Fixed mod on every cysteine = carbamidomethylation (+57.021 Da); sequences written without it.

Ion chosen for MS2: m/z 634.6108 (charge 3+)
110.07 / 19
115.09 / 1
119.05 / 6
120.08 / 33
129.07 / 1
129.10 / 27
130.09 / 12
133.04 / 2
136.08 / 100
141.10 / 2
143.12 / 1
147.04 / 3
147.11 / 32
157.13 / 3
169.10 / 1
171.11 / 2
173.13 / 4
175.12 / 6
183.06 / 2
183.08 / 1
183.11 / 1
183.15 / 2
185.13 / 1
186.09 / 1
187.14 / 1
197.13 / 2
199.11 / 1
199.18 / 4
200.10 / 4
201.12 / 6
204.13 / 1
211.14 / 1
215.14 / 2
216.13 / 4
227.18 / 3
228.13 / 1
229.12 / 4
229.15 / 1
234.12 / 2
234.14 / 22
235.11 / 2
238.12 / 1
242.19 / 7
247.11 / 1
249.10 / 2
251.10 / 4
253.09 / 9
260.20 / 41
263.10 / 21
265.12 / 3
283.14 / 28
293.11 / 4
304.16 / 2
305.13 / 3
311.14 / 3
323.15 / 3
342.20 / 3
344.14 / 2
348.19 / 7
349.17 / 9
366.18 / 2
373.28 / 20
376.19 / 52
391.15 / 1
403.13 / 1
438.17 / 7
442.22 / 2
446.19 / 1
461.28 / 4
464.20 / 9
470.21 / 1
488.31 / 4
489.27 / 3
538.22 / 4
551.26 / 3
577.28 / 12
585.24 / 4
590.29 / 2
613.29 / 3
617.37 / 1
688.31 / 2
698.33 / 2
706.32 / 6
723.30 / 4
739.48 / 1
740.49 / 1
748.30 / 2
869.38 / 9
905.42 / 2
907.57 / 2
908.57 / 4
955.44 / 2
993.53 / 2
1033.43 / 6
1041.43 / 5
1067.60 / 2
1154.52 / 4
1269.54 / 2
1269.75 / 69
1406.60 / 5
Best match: YFGQHDLGDYELDDSK
Chance of being right: 99%
Other possibilities: none in contention
Mods: none
Chemical formula: C84H116N20O31
Precursor error: -0.5 ppm
Matched intensity: 53%
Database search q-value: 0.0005
Residues whose order the peaks leave open: Y1-F2, G3-Q4, G8-D9
Assignments:
110.07 imm H
120.08 imm F
129.10 y1-H2O
130.09 y1-NH3
136.08 imm Y
143.12 internal-LG-CO
147.11 y1
171.11 internal-LG
186.09 internal-GQ
201.12 internal-DL-CO
216.13 y2-H2O
229.12 internal-DL
234.14 y2
253.09 internal-HD
265.12 internal-YE-CO
283.14 a2
293.11 internal-YE
311.14 b2
323.15 internal-GQH
344.14 internal-LDD
349.17 y3
366.18 internal-HDL
438.17 internal-GQHD
446.19 y4-H2O
464.20 y4
470.21 internal-FGQH
577.28 y5
688.31 y6-H2O
706.32 y6
748.30 b6
869.38 y7
1033.43 b9
1041.43 y9
1154.52 y10
1269.54 y11
1406.60 y12

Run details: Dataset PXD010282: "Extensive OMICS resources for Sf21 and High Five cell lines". The study covers Spodoptera frugiperda and Trichoplusia ni. Protease: trypsin. Peaks come from MaxQuant's processed lists, in which most multiply charged fragments are given as 1+.